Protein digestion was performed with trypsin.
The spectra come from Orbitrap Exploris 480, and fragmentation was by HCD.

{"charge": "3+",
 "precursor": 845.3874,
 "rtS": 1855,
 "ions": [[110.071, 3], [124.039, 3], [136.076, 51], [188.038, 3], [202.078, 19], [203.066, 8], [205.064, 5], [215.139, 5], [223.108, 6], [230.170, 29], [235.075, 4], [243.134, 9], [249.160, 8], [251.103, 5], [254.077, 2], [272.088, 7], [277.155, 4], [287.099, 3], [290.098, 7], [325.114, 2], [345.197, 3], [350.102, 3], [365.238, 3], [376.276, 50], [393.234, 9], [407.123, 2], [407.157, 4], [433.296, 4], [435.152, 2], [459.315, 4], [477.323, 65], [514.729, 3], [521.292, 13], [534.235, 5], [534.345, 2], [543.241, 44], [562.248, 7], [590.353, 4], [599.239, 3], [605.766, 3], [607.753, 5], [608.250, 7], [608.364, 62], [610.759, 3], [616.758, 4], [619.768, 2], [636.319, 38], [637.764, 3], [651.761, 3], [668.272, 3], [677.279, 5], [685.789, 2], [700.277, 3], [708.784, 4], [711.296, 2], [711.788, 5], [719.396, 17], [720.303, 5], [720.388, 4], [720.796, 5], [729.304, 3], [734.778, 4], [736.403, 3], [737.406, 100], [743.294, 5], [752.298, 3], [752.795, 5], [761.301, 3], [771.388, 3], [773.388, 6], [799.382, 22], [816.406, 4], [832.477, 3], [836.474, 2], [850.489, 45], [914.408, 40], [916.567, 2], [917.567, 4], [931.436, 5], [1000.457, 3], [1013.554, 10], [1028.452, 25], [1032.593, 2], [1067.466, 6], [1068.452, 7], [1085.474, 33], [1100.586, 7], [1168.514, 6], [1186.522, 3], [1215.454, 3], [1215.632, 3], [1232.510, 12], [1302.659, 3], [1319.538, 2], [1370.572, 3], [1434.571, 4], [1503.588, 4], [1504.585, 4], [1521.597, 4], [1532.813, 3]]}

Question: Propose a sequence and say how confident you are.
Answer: (tmt)-YQDYDNGM(ox)SDSYIEMTK(tmt), firm, 99%

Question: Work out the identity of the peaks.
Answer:
136.076 → imm(Y)
203.066 → internal-SD
205.064 → internal-GM(ox)
215.139 → internal-IE-CO
223.108 → internal-SY-CO
230.170 → cleaved tag
235.075 → internal-M(ox)S
243.134 → internal-IE
249.160 → internal-YI-CO
251.103 → internal-SY
272.088 → internal-SDS-H2O
277.155 → internal-YI
287.099 → internal-DNG
290.098 → internal-SDS
350.102 → internal-M(ox)SD
365.238 → a1
376.276 → y1
393.234 → b1
407.123 → internal-GM(ox)SD
407.157 → internal-QDY
459.315 → y2-H2O
477.323 → y2
521.292 → b2
590.353 → y3-H2O
608.364 → y3
636.319 → b3
719.396 → y4-H2O
737.406 → y4
771.388 → a4
799.382 → b4
832.477 → y5-H2O
850.489 → y5
914.408 → b5
1000.457 → a6
1013.554 → y6
1028.452 → b6
1067.466 → b7-H2O
1068.452 → b7-NH3
1085.474 → b7
1100.586 → y7
1168.514 → b8-CH4SO
1232.510 → b8
1319.538 → b9
1370.572 → b10-CH4SO
1434.571 → b10
1503.588 → b11-H2O
1504.585 → b11-NH3
1521.597 → b11

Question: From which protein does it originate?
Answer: Tetratricopeptide repeat protein (AOB46_08665, A0A0N0IWW7, Chryseobacterium indologenes), residues 217 to 233; the same sequence is also encoded elsewhere (other genes: 4).

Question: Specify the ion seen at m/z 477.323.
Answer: Peak at m/z 477.323, assigned y2: the last 2 residues (TK), charge 1+.

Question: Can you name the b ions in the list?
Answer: b1, b2, b3, b4, b5, b6, b7, b8, b9, b10 and b11.

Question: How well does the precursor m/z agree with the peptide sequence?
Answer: We calculate m/z 845.3871, so the error is +0.4 ppm.